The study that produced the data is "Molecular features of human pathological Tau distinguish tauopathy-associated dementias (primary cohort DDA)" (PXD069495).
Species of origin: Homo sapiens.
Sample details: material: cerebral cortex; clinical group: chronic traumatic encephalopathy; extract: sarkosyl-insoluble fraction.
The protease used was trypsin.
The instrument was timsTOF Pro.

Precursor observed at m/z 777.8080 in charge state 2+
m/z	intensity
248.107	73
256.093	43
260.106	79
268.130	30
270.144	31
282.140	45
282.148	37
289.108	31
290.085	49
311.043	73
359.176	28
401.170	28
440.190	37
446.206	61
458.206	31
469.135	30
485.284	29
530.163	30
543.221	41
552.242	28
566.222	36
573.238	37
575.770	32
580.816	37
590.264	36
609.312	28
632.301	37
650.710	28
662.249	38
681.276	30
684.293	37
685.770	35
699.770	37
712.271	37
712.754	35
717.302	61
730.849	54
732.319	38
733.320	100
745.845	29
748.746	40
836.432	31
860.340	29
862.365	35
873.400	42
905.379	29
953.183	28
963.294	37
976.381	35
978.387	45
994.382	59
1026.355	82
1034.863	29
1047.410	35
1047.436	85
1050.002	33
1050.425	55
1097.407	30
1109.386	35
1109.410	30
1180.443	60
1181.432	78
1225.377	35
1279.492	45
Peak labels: y8 (994.382), y9 (1109.410), y10 (1180.443), y11 (1279.492), b4 (446.206), y5-NH3 (662.249), y8-H2O (976.381), b5-H2O (543.221), a2 (248.107)
Matches:
#1 TC(pam)VADES(fo)AENC(pam)DK: 0.35
Neutral mass: 1553.601 Da